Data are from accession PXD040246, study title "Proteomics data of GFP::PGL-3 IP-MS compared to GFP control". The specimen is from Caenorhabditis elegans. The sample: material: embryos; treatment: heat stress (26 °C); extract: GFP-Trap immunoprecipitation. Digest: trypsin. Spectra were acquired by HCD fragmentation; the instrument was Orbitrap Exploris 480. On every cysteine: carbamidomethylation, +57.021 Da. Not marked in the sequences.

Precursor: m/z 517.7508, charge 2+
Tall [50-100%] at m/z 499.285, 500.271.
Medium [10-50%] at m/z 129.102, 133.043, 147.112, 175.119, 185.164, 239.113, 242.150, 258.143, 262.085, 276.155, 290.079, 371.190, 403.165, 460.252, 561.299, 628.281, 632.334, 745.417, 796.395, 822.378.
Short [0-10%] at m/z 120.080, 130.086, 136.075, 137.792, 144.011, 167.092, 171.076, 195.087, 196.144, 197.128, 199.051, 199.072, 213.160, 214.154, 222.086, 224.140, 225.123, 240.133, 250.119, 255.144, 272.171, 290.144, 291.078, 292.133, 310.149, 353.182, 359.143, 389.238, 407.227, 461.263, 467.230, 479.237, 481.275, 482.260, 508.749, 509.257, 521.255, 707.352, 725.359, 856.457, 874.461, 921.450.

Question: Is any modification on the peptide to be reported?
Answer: No, none.

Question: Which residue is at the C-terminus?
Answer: R, arginine.

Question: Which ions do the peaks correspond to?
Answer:
| m/z | ion |
|---|---|
| 175.12 | y1 +R |
| 272.17 | y2 +P |
| 460.25 | y4 +ST |
| 561.30 | y5 +T |
| 632.33 | y6 +A |
| 745.42 | y7 +L |
| 874.46 | y8 +E |
| 290.08 | b2 +CE |
| 403.17 | b3 +L |
| 255.14 | y2-NH3 |
| 856.46 | y8-H2O |
| 133.04 | a1 |
| 262.09 | a2 |
| 508.75 | precursor-H2O²⁺ |

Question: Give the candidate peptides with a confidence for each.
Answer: CELATSTPR (0.99)

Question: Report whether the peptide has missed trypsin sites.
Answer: No missed sites.

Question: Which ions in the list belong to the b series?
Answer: b2 and b3.